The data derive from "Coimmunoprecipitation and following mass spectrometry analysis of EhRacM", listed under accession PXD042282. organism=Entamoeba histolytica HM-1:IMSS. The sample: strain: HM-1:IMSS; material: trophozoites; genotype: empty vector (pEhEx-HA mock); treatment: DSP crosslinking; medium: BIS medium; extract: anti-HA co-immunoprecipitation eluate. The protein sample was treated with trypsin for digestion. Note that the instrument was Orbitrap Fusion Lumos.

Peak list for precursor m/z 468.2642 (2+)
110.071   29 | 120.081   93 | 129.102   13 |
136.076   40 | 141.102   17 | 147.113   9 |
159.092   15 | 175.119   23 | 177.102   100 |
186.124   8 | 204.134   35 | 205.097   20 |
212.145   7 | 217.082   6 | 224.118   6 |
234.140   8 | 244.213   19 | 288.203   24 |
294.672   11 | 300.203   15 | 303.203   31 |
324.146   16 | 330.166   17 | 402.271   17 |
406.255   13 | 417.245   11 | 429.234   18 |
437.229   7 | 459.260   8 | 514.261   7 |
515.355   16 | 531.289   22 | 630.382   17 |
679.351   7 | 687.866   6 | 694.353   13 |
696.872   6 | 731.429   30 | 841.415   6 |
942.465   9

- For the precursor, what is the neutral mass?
  934.514 Da = 2 × (m/z − 1.00728).

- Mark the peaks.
  147.113 -> y1 +K, 204.134 -> y2 +G, 303.203 -> y3 +V, 402.271 -> y4 +V, 515.355 -> y5 +I, 630.382 -> y6 +D, 731.429 -> y7 +T, 205.097 -> b2 +GF, 129.102 -> y1-H2O, 186.124 -> y2-H2O, 177.102 -> a2, 459.260 -> prec-H2O^2+, 217.082 -> TD internal, 330.166 -> TDI internal, 429.234 -> TDIV internal, 120.081 -> imm. F

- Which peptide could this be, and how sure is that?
  GFTDIVVGK [99%]

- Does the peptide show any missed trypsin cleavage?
  No.

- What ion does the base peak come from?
  The ion observed at m/z 177.102 is a2. It represents the first 2 residues (GF), charge 1+, minus CO.